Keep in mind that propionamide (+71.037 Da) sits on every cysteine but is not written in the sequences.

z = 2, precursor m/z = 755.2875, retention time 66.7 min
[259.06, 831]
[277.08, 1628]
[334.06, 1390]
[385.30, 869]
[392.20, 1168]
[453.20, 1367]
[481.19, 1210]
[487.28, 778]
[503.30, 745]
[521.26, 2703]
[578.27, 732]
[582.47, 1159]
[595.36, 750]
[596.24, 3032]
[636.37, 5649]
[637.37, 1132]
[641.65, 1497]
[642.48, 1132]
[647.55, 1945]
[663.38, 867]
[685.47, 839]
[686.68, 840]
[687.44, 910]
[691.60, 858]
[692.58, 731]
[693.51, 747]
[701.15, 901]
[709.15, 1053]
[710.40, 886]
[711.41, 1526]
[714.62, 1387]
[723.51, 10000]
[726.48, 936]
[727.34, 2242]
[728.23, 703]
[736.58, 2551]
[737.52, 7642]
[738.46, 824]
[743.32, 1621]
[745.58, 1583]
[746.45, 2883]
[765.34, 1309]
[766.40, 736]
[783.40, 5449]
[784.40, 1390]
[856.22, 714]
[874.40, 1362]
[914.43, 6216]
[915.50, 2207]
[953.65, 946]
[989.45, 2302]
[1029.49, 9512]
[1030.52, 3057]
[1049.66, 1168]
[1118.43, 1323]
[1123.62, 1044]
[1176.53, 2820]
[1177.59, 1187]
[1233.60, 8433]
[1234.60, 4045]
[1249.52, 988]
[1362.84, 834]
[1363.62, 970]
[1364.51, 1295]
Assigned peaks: 521.26 y4, 636.37 y5 +D, 783.40 y6 +F, 914.43 y7 +M, 1029.49 y8 +D, 1176.53 y9 +F, 1233.60 y10 +G, 277.08 b2 +M[Oxidation]E, 334.06 b3 +G, 481.19 b4 +F, 596.24 b5 +D, 727.34 b6 +M, 874.40 b7 +F, 989.45 b8 +D, 1118.43 b9 +E, 1249.52 b10 +M, 1363.62 b11 +N, 503.30 y4-H2O, 765.34 y6-H2O, 259.06 b2-H2O, 578.27 b5-H2O, 856.22 b7-H2O, 453.20 a4, 392.20 y3 or y6^2+, 746.45 precursor-H2O^2+, 637.37 y5 M+1, 728.23 b6 M+1, 784.40 y6 M+1, 915.50 y7 M+1, 1030.52 y8 M+1, 1177.59 y9 M+1, 1234.60 y10 M+1
Leading candidate: M[Oxidation]EGFDMFDEMNK
Est. probability: 99%
Next best: n/a
Modified residues: oxidation on M1
Monoisotopic mass: 1508.5622 Da
Mass error: -1.2 ppm
Bonds covered: 10 of 11
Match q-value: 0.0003
Protein: Protein translocase subunit SecA 1 (secA1, Q18CN0)
Residues: 810-821
Neutral mass: 1508.560 Da
Residues whose order the peaks leave open: M1-E2

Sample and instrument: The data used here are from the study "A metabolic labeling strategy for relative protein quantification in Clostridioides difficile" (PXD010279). Taxonomy: Clostridioides difficile 630. Conditions of this sample: strain: 630Δerm; material: cells; extract: cytosolic protein fraction; medium: brain heart infusion (BHI) complex medium; time: late exponential phase; internal standard: 15N-labelled cells grown on 15N-CDCM. The protein sample was treated with trypsin for digestion. Acquired on LTQ Orbitrap Velos with CID. Fragment masses are of low resolution, good to about 0.5 m/z.